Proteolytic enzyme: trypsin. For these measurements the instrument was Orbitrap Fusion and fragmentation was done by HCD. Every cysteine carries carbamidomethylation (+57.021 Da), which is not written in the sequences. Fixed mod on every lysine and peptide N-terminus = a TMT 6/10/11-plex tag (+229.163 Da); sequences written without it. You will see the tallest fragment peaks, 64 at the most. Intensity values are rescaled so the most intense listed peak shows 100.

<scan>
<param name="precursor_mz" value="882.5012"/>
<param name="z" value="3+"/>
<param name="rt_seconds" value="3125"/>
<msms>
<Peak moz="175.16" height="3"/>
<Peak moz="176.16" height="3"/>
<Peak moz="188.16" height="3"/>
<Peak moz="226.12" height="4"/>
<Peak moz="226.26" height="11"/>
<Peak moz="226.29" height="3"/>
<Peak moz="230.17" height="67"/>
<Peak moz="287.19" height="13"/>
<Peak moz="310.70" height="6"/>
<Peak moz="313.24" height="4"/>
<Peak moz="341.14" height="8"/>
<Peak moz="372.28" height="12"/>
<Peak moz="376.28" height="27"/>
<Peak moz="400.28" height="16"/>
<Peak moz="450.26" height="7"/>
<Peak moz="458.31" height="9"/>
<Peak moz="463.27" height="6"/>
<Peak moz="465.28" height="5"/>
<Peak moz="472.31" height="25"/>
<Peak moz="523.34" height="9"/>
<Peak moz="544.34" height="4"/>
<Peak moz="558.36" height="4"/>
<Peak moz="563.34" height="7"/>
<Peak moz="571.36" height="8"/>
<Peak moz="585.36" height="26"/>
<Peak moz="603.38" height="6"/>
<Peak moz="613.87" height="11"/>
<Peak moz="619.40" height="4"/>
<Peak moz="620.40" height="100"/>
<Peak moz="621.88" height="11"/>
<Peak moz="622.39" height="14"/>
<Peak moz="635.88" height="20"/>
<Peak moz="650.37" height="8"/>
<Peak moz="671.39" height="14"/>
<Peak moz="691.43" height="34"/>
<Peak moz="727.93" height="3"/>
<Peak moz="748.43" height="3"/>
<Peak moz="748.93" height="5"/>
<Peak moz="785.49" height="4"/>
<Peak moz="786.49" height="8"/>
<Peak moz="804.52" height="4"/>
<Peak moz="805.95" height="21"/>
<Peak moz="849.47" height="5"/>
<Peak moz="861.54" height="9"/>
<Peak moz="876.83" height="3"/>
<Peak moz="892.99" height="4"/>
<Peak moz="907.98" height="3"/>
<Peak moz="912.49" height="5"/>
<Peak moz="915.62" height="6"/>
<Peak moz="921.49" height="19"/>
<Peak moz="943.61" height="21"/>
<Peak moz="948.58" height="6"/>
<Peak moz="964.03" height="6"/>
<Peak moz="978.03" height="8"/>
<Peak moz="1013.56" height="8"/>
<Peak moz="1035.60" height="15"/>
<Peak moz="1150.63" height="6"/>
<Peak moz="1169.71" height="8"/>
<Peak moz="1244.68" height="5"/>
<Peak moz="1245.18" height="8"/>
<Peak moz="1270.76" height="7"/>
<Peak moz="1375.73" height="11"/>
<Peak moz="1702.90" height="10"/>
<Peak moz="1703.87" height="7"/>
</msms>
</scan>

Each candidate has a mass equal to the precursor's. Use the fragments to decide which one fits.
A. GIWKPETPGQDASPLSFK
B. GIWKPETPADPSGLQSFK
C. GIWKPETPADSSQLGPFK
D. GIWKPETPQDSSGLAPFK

It is D, GIWKPETPQDSSGLAPFK. How many b and y ions match? 12 for A, 12 for B, 15 for C and 26 for D.

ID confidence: 0.99
Interpreted peaks:
- 376.28: y1
- 523.34: y2
- 620.40: y3
- 310.70: y3^2+
- 691.43: y4
- 804.52: y5
- 861.54: y6
- 1035.60: y8
- 1150.63: y9
- 1375.73: y11
- 1702.90: y14
- 287.19: b1
- 400.28: b2
- 943.61: b4
- 472.31: b4^2+
- 1169.71: b6
- 585.36: b6^2+
- 1270.76: b7
- 635.88: b7^2+
- 748.43: b9^2+
- 805.95: b10^2+
- 849.47: b11^2+
- 892.99: b12^2+
- 921.49: b13^2+
- 978.03: b14^2+
- 1013.56: b15^2+
- 912.49: b13-18^2+
- 372.28: a2
- 558.36: a3
- 915.62: a4
- 876.83: prec-17^3+
- 226.12: internal PQ
- 341.14: internal PQD
- 544.34: internal WK
- 230.17: tag ion
- 748.93: b9^2+ 13C